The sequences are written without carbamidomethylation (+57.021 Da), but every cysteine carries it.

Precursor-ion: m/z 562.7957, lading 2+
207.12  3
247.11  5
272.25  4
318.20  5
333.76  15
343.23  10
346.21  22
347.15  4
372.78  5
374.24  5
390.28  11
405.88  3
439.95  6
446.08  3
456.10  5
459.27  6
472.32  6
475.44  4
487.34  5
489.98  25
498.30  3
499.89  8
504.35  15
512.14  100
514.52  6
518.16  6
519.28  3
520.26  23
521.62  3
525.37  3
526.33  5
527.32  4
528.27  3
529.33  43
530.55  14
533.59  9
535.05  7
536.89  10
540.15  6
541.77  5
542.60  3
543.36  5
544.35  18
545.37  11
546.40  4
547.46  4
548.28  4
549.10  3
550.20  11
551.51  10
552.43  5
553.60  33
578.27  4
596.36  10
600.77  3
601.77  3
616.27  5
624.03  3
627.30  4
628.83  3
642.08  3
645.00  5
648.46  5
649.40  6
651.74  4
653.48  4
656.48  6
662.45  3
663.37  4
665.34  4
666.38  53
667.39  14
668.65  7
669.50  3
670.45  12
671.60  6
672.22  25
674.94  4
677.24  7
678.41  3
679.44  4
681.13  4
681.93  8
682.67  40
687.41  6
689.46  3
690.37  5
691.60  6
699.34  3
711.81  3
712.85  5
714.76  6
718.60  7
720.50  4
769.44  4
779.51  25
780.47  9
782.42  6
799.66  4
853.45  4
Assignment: (+27.99)-FAVLHGEAPR (0.80)
Peak annotations: 247.11: b2, 272.25: y2, 318.20: a3, 333.76: y6++, 343.23: y3, 346.21: b3, 390.28: y7++, 459.27: b4, 472.32: y4, 529.33: y5, 553.60: prec-H2O++, 596.36: b5, 653.48: b6, 666.38: y6, 667.39: y6 isotope, 779.51: y7, 780.47: y7 isotope, 782.42: b7, 853.45: b8

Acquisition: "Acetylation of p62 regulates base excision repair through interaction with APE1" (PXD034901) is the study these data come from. Sample organism: Homo sapiens. Conditions of this sample: material: cells; genotype: Flag-p62 K264Q (acetylation-mimic) expression; treatment: pull-down bait Flag-p62-K264Q; extract: Flag-M2 affinity purification. Protein digestion was performed with trypsin. The instrument in this experiment was LTQ Orbitrap Elite; ions were fragmented by CID. Fragment m/z values are accurate only to about 0.5.